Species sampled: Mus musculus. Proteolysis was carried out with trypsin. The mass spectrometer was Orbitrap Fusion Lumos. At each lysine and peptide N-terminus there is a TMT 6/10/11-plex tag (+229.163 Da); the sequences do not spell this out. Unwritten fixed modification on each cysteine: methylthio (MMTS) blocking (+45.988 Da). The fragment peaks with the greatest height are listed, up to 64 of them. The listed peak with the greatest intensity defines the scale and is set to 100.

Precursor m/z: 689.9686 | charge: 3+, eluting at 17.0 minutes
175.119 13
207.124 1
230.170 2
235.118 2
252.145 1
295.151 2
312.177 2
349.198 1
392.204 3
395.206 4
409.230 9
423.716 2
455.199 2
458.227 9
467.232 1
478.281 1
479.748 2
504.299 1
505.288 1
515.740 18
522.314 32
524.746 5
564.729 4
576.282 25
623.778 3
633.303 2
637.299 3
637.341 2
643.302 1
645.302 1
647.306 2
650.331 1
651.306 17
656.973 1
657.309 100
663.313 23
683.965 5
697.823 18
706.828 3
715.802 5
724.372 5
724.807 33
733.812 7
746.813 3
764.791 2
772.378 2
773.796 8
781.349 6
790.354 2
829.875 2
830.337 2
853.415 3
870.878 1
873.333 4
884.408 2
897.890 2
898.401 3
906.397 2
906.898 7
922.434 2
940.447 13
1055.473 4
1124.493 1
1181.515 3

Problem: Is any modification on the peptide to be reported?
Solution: Yes. What should be reported: phosphorylation on S8.

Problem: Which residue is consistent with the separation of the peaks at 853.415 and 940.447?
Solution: A difference of 87.032 is observed; it matches serine (S), residue mass 87.032.

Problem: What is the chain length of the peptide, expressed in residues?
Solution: 17 amino acid residues.

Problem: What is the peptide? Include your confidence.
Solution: {"GSSDGRGS(+79.97)DSESDLPHR": "99%"}

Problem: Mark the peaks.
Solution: [(175.119, "y1"), (207.124, "int(PH-28)"), (230.170, "tag ion"), (235.118, "int(PH)"), (295.151, "y2-17"), (312.177, "y2"), (392.204, "y3-17"), (395.206, "b6^2"), (409.230, "y3"), (423.716, "b7^2"), (458.227, "b8-98^2"), (505.288, "y4-17"), (515.740, "b9-98^2"), (522.314, "y4"), (564.729, "b9^2"), (576.282, "b4"), (623.778, "b11-98^2"), (633.303, "b5"), (637.341, "y5"), (657.309, "parent-98^3"), (683.965, "parent-18^3"), (697.823, "y13-98^2"), (724.372, "y6"), (724.807, "b13-98^2"), (746.813, "y13^2"), (764.791, "b13-18^2"), (772.378, "b6-17"), (773.796, "b13^2"), (781.349, "b14-98^2"), (829.875, "b15-98^2"), (830.337, "b14^2"), (853.415, "y7"), (898.401, "b16-98^2"), (922.434, "y8-18"), (940.447, "y8"), (1055.473, "y9"), (1124.493, "y10-98"), (1181.515, "y11-98")]

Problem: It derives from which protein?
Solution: LIM and calponin homology domains-containing protein 1 (Limch1, Q3UH68), residues 224 to 240.